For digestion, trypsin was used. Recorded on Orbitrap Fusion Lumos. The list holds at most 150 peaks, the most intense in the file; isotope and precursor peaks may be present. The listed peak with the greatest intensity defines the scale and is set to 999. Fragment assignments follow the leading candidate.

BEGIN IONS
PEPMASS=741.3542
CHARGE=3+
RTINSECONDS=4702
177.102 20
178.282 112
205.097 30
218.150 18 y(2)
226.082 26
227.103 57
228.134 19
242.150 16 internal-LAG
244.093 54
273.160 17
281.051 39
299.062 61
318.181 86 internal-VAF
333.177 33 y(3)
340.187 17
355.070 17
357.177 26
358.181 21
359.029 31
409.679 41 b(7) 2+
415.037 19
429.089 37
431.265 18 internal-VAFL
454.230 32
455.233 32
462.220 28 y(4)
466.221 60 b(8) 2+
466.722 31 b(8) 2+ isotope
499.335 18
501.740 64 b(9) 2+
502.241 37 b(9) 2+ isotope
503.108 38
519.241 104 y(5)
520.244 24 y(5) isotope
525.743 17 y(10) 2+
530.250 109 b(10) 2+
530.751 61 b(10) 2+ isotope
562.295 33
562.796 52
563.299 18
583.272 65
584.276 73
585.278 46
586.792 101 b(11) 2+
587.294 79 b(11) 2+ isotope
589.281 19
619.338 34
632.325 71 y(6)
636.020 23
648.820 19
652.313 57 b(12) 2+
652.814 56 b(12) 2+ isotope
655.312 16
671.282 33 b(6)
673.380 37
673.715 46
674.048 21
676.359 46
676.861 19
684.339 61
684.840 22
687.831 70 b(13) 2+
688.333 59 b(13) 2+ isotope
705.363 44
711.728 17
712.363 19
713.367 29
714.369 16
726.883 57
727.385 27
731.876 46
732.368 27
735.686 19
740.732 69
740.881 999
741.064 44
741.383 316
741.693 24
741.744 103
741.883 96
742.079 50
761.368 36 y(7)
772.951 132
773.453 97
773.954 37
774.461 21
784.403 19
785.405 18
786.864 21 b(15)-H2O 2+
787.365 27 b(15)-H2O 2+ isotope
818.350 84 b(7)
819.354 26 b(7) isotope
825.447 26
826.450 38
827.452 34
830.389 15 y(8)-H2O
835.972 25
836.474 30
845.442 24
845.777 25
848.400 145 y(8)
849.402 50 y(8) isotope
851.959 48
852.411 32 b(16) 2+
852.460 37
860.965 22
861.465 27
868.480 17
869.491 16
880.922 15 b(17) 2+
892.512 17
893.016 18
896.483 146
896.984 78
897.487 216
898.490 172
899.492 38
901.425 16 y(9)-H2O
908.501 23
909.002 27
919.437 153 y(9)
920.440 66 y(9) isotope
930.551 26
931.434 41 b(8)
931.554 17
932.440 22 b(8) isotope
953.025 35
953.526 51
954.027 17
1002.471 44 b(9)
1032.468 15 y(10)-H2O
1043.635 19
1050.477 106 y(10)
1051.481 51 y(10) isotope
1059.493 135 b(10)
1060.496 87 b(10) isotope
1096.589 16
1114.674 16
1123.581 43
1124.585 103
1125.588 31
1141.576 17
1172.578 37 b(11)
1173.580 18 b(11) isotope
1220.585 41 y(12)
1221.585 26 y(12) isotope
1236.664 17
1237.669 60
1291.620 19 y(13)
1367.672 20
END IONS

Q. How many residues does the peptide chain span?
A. Its length is 21 residues.

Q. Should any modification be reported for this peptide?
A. Yes. Present: oxidation on M3.

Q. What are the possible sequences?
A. HSM[+15.9949]EVAFLAGLMASELGEDAK
Estimated confidence: near certain

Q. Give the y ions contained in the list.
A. y2, y3, y4, y5, y6, y7, y8, y9, y10, y12 and y13.